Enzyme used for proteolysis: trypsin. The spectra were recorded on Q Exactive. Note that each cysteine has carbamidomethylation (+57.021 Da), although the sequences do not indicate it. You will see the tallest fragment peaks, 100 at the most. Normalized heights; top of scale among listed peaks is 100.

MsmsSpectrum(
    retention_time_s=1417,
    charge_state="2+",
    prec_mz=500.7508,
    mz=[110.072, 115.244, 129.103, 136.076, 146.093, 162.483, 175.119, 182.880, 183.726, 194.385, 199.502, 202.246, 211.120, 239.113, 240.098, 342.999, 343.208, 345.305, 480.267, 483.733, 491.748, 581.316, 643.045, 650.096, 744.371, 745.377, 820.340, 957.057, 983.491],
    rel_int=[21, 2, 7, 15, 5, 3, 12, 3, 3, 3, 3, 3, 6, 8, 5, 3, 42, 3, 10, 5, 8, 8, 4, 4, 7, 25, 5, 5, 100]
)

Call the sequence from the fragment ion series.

The precursor's neutral mass is 999.487 Da, given m/z 500.7508 and charge 2+.

y series (read from the C-terminus; start 19.018, water plus a proton):
y1 175.119: +156.101 = R
y3 343.208: +168.089 = a mass that would fit A + P
y4 480.267: +137.059 = H
y5 581.316: +101.049 = T
y6 744.371: +163.055 = Y
Gap between the last y ion and the whole peptide (MH+): 256.12 = possibly Q + Q

So far the sequence reads (256.12 Da)YTH(168.089 Da)R, with masses in place of the unread parts.

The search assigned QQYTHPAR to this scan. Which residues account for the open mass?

Gap 256.12 -> QQ (256.117)
Gap 168.089 -> PA (168.090)
Total: 999.489 Da calculated, 999.487 Da from the precursor.

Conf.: confident
Fragment annotation: 110.072 = imm H; 136.076 = imm Y; 175.119 = y1; 239.113 = b2-H2O; 240.098 = b2-NH3; 343.208 = y3; 480.267 = y4; 491.748 = p-H2O²⁺; 581.316 = y5; 744.371 = y6